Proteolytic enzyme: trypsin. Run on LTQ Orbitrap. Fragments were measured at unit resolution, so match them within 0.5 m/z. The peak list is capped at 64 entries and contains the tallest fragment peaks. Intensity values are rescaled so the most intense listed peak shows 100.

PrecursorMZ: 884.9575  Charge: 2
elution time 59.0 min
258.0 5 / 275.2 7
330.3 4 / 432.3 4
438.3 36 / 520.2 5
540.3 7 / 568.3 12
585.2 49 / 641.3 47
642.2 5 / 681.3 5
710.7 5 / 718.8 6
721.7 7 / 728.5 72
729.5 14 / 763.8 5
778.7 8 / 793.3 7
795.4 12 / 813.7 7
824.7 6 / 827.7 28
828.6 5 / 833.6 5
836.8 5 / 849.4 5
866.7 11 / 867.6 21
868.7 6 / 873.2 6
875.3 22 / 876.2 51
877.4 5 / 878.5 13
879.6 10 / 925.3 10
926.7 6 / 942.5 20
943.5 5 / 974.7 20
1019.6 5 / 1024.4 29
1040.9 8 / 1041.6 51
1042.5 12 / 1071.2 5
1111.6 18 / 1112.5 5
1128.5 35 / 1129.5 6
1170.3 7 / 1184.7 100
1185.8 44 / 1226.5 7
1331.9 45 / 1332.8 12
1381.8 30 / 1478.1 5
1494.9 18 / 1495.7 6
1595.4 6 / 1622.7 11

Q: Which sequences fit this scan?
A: NC(cam)YFPLFVSPGVLQK
Reliability: 99%

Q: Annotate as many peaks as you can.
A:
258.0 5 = unknown / 275.2 7 = unknown
330.3 4 = unknown / 432.3 4 = unknown
438.3 36 = b3 / 520.2 5 = unknown
540.3 7 = unknown / 568.3 12 = b4-NH3
585.2 49 = b4 / 641.3 47 = y6
642.2 5 = y6 13C / 681.3 5 = unknown
710.7 5 = y7-H2O / 718.8 6 = unknown
721.7 7 = unknown / 728.5 72 = y7
729.5 14 = y7 13C / 763.8 5 = unknown
778.7 8 = unknown / 793.3 7 = unknown
795.4 12 = b6 / 813.7 7 = unknown
824.7 6 = unknown / 827.7 28 = y8
828.6 5 = y8 13C / 833.6 5 = unknown
836.8 5 = unknown / 849.4 5 = unknown
866.7 11 = unknown / 867.6 21 = unknown
868.7 6 = unknown / 873.2 6 = unknown
875.3 22 = unknown / 876.2 51 = p-H2O++
877.4 5 = unknown / 878.5 13 = unknown
879.6 10 = unknown / 925.3 10 = b7-NH3
926.7 6 = unknown / 942.5 20 = b7
943.5 5 = b7 13C / 974.7 20 = y9
1019.6 5 = unknown / 1024.4 29 = b8-NH3
1040.9 8 = unknown / 1041.6 51 = b8
1042.5 12 = b8 13C / 1071.2 5 = unknown
1111.6 18 = b9-NH3 / 1112.5 5 = b9-NH3 13C
1128.5 35 = b9 / 1129.5 6 = b9 13C
1170.3 7 = unknown / 1184.7 100 = y11
1185.8 44 = y11 13C / 1226.5 7 = unknown
1331.9 45 = y12 / 1332.8 12 = y12 13C
1381.8 30 = b12 / 1478.1 5 = unknown
1494.9 18 = b13 or y13 / 1495.7 6 = unknown
1595.4 6 = unknown / 1622.7 11 = b14

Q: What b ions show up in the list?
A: b3, b4, b6, b7, b8, b9, b12 and b14.